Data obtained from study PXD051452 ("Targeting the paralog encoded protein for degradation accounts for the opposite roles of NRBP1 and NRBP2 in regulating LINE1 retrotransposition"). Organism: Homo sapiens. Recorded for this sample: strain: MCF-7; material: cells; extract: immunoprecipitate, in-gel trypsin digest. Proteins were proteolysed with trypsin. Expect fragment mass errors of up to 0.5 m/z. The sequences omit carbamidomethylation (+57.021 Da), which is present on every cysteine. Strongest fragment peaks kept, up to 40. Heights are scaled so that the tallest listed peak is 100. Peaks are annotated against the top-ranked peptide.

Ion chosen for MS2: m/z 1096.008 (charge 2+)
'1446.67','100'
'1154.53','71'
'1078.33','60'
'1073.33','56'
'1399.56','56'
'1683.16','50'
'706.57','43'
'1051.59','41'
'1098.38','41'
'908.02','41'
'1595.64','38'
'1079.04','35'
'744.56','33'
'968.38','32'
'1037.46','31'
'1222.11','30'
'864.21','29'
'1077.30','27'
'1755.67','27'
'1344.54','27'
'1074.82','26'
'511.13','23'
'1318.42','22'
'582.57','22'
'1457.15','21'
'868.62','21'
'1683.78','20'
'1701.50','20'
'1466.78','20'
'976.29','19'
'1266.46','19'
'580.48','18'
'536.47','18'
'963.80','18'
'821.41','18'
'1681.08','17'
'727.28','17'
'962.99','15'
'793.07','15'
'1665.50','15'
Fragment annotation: 706.57 y6; 1344.54 y11; 908.02 y15++; 976.29 b8; 1683.78 y14-H2O
Peptide candidates: {"DCTLDNKEKFM(+15.99)SEAVIM(+15.99)K": "fairly confident, 90%"}
Modified residues: oxidation on M11 and oxidation on M17; Formula: C91H151N23O33S3; Monoisotopic mass: 2190.0007 Da; Cleavages seen: 4 of 17; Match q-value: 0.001; Source protein: Protein-tyrosine kinase 2-beta (PTK2B, Q14289); Residues: 462-479; Observed mass: 2190.001 Da; Residues whose order the peaks leave open: D1-T3, L4-K7, K9-S12, E13-K18